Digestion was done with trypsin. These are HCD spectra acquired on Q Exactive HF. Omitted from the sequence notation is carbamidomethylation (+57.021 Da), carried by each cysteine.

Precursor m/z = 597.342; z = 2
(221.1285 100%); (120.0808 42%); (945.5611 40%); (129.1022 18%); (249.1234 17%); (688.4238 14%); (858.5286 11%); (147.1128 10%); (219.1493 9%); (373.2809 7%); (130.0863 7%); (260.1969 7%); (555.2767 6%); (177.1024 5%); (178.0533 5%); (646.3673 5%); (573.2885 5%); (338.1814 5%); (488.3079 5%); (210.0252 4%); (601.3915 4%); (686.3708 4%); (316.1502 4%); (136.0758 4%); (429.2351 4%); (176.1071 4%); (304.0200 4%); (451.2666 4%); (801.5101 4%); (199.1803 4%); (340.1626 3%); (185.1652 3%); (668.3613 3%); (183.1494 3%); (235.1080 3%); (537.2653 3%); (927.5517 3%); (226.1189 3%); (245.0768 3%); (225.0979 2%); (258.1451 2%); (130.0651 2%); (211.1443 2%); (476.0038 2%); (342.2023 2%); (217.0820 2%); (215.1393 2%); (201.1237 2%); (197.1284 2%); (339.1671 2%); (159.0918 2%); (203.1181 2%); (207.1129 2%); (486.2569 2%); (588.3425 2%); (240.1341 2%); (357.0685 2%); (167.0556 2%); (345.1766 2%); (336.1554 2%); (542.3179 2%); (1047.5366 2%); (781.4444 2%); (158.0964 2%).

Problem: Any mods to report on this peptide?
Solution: None to report.

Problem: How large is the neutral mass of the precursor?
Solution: The m/z less the proton mass (1.00728), all multiplied by 2, is 1192.669 Da.

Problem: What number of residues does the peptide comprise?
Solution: 11 amino acid residues.

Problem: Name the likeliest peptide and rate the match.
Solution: TFSGLSLDLLK (0.99)

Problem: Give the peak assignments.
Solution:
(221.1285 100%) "a2"; (120.0808 42%) "immonium F"; (945.5611 40%) "y9"; (129.1022 18%) "y1-H2O"; (249.1234 17%) "b2"; (688.4238 14%) "y6"; (858.5286 11%) "y8"; (147.1128 10%) "y1"; (219.1493 9%) "?"; (373.2809 7%) "y3"; (130.0863 7%) "y1-NH3"; (260.1969 7%) "y2"; (555.2767 6%) "?"; (177.1024 5%) "?"; (178.0533 5%) "?"; (646.3673 5%) "?"; (573.2885 5%) "?"; (338.1814 5%) "?"; (488.3079 5%) "y4"; (210.0252 4%) "?"; (601.3915 4%) "y5"; (686.3708 4%) "?"; (316.1502 4%) "SLD internal"; (136.0758 4%) "?"; (429.2351 4%) "LSLD internal"; (176.1071 4%) "?"; (304.0200 4%) "?"; (451.2666 4%) "?"; (801.5101 4%) "y7"; (199.1803 4%) "?"; (340.1626 3%) "?"; (185.1652 3%) "?"; (668.3613 3%) "?"; (183.1494 3%) "?"; (235.1080 3%) "FS internal"; (537.2653 3%) "?"; (927.5517 3%) "y9-H2O"; (226.1189 3%) "?"; (245.0768 3%) "?"; (225.0979 2%) "?"; (258.1451 2%) "SGL internal"; (130.0651 2%) "?"; (211.1443 2%) "?"; (476.0038 2%) "?"; (342.2023 2%) "LDL internal"; (217.0820 2%) "?"; (215.1393 2%) "?"; (201.1237 2%) "LS internal"; (197.1284 2%) "?"; (339.1671 2%) "?"; (159.0918 2%) "?"; (203.1181 2%) "?"; (207.1129 2%) "FS-CO internal"; (486.2569 2%) "?"; (588.3425 2%) "parent-H2O^2"; (240.1341 2%) "SGL-H2O internal"; (357.0685 2%) "?"; (167.0556 2%) "?"; (345.1766 2%) "SGLS internal"; (336.1554 2%) "b3"; (542.3179 2%) "?"; (1047.5366 2%) "?"; (781.4444 2%) "?"; (158.0964 2%) "?".

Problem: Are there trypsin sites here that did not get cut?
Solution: None.